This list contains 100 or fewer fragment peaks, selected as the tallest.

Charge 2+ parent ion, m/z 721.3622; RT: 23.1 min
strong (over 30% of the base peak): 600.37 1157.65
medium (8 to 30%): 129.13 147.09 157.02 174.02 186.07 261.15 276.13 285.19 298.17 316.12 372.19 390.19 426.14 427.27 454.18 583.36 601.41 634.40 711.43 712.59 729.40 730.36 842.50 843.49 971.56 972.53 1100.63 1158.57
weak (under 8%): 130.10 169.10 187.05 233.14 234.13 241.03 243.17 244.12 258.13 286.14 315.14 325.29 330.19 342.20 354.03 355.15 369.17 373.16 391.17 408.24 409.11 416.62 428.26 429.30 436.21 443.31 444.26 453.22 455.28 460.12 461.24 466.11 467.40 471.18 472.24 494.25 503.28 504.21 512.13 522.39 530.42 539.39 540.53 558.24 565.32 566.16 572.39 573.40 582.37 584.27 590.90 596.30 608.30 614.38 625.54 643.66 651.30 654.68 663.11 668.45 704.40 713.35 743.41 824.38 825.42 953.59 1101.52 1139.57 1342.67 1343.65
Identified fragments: 147.09 -> y1, 276.13 -> y2, 390.19 -> y3, 503.28 -> y4, 600.37 -> y5, 729.40 -> y6, 842.50 -> y7, 971.56 -> y8, 1100.63 -> y9, 1157.65 -> y10, 1342.67 -> y12, 157.02 -> b2, 285.19 -> b3, 342.20 -> b4, 471.18 -> b5, 258.13 -> y2-H2O, 372.19 -> y3-H2O, 711.43 -> y6-H2O, 953.59 -> y8-H2O, 1139.57 -> y10-H2O, 634.40 -> y11-H2O++, 325.29 -> b4-NH3, 453.22 -> b5-H2O, 454.18 -> b5-NH3, 824.38 -> b8-H2O, 443.31 -> a5, 129.13 -> a2 or y1-H2O, 583.36 -> y5-NH3 or b6-NH3, 391.17 -> y3 M+1, 455.28 -> b5-NH3 M+1, 601.41 -> y5 M+1, 730.36 -> y6 M+1, 843.49 -> y7 M+1, 972.53 -> y8 M+1, 1101.52 -> y9 M+1, 1158.57 -> y10 M+1
Candidates, best first: {"VGQGEELEPLNEK": "very strong"}
Mods: none
Molecular formula: C61H100N16O24
Calculated monoisotopic mass: 1440.7096 Da
Mass error: +0.1 ppm
Explained intensity: 61%
Cleavages seen: 12 of 12
Specificity: one end was not made by the enzyme
Order not fixed by the main ion series: none

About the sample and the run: Conditions of this sample: organism: Ruminiclostridium cellulolyticum + Desulfovibrio vulgaris + Methanospirillum hungatei + Methanosaeta concilii; strain: H10 + Hildenborough + JF-1 + GP6; material: cells (quad-culture cell pellet); medium: modified VM medium with 10 g/L cellulose. Digest: trypsin. How were the spectra acquired? On LTQ Orbitrap Elite, using HCD. Fragments were measured at unit resolution, so match them within 0.5 m/z.